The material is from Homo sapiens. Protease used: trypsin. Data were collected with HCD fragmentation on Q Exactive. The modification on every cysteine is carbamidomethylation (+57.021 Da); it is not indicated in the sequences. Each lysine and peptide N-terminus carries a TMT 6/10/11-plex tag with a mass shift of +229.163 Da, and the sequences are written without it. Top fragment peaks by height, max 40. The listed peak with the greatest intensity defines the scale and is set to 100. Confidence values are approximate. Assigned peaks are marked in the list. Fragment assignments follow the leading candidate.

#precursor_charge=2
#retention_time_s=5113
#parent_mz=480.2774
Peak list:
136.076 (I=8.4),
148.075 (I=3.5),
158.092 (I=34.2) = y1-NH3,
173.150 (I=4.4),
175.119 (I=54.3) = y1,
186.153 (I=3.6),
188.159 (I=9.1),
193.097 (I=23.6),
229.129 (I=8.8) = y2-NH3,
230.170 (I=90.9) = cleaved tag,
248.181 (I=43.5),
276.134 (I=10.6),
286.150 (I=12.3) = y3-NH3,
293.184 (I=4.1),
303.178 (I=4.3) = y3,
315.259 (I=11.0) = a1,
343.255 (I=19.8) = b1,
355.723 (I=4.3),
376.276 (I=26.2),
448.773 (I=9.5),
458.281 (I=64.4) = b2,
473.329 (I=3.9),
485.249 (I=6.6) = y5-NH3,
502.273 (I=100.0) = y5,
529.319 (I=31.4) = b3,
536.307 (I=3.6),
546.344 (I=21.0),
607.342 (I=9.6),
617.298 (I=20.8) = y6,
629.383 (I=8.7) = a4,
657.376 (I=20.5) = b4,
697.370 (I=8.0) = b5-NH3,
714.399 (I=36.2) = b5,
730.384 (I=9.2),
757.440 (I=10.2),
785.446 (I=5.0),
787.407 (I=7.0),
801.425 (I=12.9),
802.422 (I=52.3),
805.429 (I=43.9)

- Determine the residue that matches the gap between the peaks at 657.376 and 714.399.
  The residue mass of glycine (G) is 57.021, which matches the gap of 57.023.

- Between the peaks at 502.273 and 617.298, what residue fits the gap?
  The gap equals 115.025 and corresponds to aspartate (D), which has a residue mass of 115.027.

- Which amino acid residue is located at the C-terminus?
  It is arginine (R).

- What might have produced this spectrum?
  1. LDAQGAR, probability 99%

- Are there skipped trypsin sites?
  Count: 0.

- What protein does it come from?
  Pyruvate dehydrogenase phosphatase regulatory subunit, mitochondrial (PDPR, Q8NCN5), residues 466 to 472.

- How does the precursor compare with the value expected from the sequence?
  Calc. m/z 480.2772, error +0.4 ppm.

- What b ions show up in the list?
  b1, b2, b3, b4 and b5.